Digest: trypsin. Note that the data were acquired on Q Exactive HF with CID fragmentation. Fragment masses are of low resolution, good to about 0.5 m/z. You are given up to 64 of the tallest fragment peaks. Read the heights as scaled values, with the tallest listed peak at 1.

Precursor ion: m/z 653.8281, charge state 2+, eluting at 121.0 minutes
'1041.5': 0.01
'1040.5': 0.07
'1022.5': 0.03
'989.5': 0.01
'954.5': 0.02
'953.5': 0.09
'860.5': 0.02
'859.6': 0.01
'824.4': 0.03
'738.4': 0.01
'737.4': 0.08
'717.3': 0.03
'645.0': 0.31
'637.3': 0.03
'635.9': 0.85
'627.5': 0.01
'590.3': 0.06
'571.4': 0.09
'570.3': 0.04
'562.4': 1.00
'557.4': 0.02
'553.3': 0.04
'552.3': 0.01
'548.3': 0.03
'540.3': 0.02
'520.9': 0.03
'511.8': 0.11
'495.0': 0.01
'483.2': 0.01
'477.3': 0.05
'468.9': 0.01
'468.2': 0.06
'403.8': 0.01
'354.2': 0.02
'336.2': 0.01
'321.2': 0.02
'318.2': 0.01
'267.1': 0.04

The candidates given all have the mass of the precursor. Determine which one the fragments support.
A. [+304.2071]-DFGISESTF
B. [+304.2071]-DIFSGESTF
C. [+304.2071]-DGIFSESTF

The answer is C, [+304.2071]-DGIFSESTF. Matched b and y ions by option: 8 for A, 8 for B and 11 for C.

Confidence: firm, 99%
Ions assigned: 562.4 (a3), 645.0 (p-H2O++), 953.5 (b6), 737.4 (b4), 1040.5 (b7), 590.3 (b3), 477.3 (b2), 570.3 (y5), 267.1 (y2), 1022.5 (b7-H2O), 717.3 (y6), 824.4 (b5), 354.2 (y3), 954.5 (b6 isotope), 1041.5 (b7 isotope), 738.4 (b4 isotope)